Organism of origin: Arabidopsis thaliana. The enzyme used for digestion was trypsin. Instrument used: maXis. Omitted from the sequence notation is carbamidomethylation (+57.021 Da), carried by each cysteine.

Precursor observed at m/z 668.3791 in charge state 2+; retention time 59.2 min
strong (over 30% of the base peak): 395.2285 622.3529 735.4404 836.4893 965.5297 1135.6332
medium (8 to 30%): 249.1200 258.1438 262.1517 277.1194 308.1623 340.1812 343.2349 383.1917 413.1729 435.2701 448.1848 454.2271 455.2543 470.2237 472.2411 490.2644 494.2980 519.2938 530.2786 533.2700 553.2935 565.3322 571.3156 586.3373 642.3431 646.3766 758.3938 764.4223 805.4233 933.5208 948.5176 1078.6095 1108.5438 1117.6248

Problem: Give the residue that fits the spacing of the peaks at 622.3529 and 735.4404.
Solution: A difference of 113.0875 is observed; it matches leucine or isoleucine (L/I), residue mass 113.0841.

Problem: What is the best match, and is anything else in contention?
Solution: SLGIETLGAVFTK [0.99]

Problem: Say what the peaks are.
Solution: 395.23 is y3+, 494.30 is y4+, 565.33 is y5+, 622.35 is y6+, 735.44 is y7+, 836.49 is y8+, 965.53 is y9+, 1078.61 is y10+, 1135.63 is y11+, 258.14 is b3+, 1117.62 is y11-H2O+

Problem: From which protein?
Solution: Heat shock 70 kDa protein 9, mitochondrial (HSP70-9, Q8GUM2), residues 442 to 454; number of other genes with the same peptide: 1.

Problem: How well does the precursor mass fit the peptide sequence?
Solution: m/z (calc) = 668.3796; error = -0.7 ppm.

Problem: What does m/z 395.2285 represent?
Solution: You are looking at y3+ at m/z 395.2285, which corresponds to the last 3 residues (FTK), charge 1+.